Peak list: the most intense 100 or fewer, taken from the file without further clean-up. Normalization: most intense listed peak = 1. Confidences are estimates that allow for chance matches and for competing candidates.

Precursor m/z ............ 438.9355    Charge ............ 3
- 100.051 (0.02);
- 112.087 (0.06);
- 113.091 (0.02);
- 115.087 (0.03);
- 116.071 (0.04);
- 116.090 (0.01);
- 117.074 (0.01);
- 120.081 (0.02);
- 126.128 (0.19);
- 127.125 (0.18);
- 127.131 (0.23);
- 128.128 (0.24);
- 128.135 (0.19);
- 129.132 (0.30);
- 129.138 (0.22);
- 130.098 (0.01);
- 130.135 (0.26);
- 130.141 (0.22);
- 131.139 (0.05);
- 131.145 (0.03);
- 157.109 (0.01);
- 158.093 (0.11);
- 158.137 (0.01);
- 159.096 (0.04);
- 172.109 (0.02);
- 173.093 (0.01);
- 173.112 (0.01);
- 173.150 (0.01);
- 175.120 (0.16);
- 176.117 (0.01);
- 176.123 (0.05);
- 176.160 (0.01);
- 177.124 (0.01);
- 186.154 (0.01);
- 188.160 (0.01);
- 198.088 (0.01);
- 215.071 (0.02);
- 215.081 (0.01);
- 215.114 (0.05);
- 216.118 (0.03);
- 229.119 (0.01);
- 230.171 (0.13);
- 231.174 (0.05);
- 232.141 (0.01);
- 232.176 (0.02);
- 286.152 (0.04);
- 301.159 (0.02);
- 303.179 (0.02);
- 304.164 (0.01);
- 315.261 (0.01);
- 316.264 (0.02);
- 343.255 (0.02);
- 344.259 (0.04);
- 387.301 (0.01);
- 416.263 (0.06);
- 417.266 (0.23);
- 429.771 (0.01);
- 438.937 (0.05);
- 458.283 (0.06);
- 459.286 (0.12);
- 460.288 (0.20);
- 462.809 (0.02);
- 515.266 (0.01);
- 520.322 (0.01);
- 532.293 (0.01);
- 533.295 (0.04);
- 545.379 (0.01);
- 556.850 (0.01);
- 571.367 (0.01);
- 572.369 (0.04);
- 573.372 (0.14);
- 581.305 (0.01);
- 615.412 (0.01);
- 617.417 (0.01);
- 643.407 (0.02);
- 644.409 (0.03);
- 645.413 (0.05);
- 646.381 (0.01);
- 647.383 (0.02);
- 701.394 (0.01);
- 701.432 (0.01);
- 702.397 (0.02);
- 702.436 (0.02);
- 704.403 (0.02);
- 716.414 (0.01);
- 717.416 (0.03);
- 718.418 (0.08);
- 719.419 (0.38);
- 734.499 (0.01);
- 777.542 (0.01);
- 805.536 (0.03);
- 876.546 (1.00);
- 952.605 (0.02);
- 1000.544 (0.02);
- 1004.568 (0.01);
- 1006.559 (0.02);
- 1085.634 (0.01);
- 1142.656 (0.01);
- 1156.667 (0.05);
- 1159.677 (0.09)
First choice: (tmt)-FK(tmt)AFSTR
Estimated probability: 0.90
Other contenders: none
Modifications: a TMT 6/10/11-plex tag on the N-terminus and a TMT 6/10/11-plex tag on K2
Chemical formula: C56[13C]8H101N13[15N]2O14
Monoisotopic mass: 1313.7862 Da
Error: -1.1 ppm
Explained intensity: 45%
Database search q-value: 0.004
Stretches of unproven order: F1-K2
Explained peaks: reporter at 129.132, reporter at 130.135, reporter at 128.128, reporter at 127.131, reporter at 129.138, reporter at 130.141, reporter at 128.135, reporter at 126.128, reporter at 127.125, y1 at 175.120, intact tag at 230.171, y1-NH3 at 158.093, imm. R-NH3 at 112.087, precursor^3+ at 438.937, reporter at 131.139, intact tag isotope at 231.174, y1 isotope at 176.123, reporter at 131.145, b3 at 805.536, b4 at 952.605, imm. F at 120.081, intact tag 2nd isotope at 232.176, y1 2nd isotope at 177.124, b5^2+ at 520.322, a3 at 777.542, y1-H2O at 157.109, y5 at 581.305, b2 at 734.499

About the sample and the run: The sample material stems from Homo sapiens. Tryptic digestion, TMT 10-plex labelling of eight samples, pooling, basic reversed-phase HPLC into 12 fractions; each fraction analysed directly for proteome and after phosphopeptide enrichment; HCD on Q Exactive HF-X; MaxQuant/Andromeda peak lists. The sample: strain: iPSC line with NKX2-1 GFP and SFTPC tdTomato reporters; material: iPSC-derived alveolar epithelial type 2 cells; genotype: doxycycline-inducible KRAS G12D in AAVS1; extract: whole proteome; tmt mix: doxycycline vs vehicle. Digestion of the proteins employed trypsin. Run on Q Exactive HF-X. The peak lists were processed by MaxQuant, which moves fragments of known charge to their 1+ m/z.